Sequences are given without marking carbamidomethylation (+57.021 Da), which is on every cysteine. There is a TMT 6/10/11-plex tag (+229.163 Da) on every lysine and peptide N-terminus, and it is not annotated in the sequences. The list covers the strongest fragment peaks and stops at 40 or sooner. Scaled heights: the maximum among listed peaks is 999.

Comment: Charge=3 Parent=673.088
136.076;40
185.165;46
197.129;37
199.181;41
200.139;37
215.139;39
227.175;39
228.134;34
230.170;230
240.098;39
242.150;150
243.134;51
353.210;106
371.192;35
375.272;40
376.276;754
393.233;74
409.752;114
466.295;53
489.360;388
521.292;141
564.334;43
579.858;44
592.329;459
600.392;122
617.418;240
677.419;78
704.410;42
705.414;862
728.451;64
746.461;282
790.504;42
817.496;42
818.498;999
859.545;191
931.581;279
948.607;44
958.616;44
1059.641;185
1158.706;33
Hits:
1. YQALLLQVLEQIK 99%
Molecular formula: C89[13C]8H163N19[15N]2O24
Bonds covered: 12 of 12
Protein: Nesprin-1 (SYNE1, Q8NF91)
Neutral mass: 2016.242 Da
Residues whose order the peaks leave open: none
Assignments:
| m/z | ion |
|---|---|
| 136.08 | immonium Y |
| 199.18 | internal LL-CO |
| 200.14 | internal QV-CO |
| 215.14 | internal LE-CO |
| 227.18 | internal LL |
| 228.13 | internal QV |
| 230.17 | tag ion |
| 242.15 | internal LQ |
| 243.13 | internal LE |
| 371.19 | internal LEQ |
| 376.28 | y1+ |
| 393.23 | b1+ |
| 489.36 | y2+ |
| 521.29 | b2+ |
| 564.33 | a3+ |
| 592.33 | b3+ |
| 617.42 | y3+ |
| 677.42 | a4+ |
| 705.41 | b4+ |
| 728.45 | y4-H2O+ |
| 746.46 | y4+ |
| 790.50 | a5+ |
| 818.50 | b5+ |
| 859.55 | y5+ |
| 931.58 | b6+ |
| 958.62 | y6+ |
| 1059.64 | b7+ |
| 1158.71 | b8+ |

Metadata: The origin of the sample is Homo sapiens. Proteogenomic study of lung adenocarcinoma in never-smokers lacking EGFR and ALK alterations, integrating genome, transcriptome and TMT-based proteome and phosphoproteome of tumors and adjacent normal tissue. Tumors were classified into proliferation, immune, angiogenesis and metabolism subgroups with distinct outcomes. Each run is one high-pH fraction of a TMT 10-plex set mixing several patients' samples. The sample: material: lung tissue; clinical group: never-smoker lung adenocarcinoma without EGFR or ALK alteration; extract: tryptic peptides, high-pH reversed-phase fraction, global proteome; fraction: 4. Enzyme used for proteolysis: trypsin. Acquisition details: instrument Q Exactive, fragmentation HCD.